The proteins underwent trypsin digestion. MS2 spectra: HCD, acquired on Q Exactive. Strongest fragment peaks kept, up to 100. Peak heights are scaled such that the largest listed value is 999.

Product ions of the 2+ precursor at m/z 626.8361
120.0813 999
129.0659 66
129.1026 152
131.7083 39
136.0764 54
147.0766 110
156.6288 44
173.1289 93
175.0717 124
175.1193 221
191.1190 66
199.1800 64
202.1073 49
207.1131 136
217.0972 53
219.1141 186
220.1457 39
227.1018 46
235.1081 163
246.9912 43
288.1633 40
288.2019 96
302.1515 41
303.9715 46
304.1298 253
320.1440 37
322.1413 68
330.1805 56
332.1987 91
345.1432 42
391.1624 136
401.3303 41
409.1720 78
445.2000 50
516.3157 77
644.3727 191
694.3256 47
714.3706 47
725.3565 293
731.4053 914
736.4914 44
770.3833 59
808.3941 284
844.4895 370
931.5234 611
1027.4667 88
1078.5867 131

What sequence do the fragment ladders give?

Precursor at m/z 626.8361 and 2+, hence neutral mass 1251.658 Da.

Series: y; read from: C-terminus; start: water plus a proton (19.018):
y1 175.1193: +156.1015 = R
y2 288.2019: +113.0826 = L/I
y4 516.3157: +228.1138 = a gap, perhaps D + L/I, or E + V
y5 644.3727: +128.0570 = Q
y6 731.4053: +87.0326 = S
y7 844.4895: +113.0842 = L/I
y8 931.5234: +87.0339 = S
y9 1078.5867: +147.0633 = F
Last y ion to MH+: 174.08 = perhaps S + S

b ions, from the N-terminus, starting at a proton (1.007):
b2 175.0717: +174.0644 = perhaps S + S
b3 322.1413: +147.0696 = F
b4 409.1720: +87.0307 = S

These singly charged ions give only part of the sequence: [174.0644]FSLSQ[228.1138]LR. I and L are not distinguished.

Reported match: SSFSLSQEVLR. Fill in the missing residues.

SS accounts for the 174.0644 gap (calc. 174.064).
EV accounts for the 228.1138 gap (calc. 228.111).
Its calculated mass is 1251.646 Da, and the precursor gives 1251.658.

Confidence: confident, 99%
Fragment assignments: Imm-F at 120.08, a2 at 147.08, b2 at 175.07, y1 at 175.12, internal SF-CO at 207.11, internal SF-H2O at 217.10, internal SF at 235.11, y2 at 288.20, b3-H2O at 304.13, b3 at 322.14, internal SQE at 345.14, b4-H2O at 391.16, b4 at 409.17, y4 at 516.32, y5 at 644.37, y6 at 731.41, y7 at 844.49, y8 at 931.52, y9 at 1078.59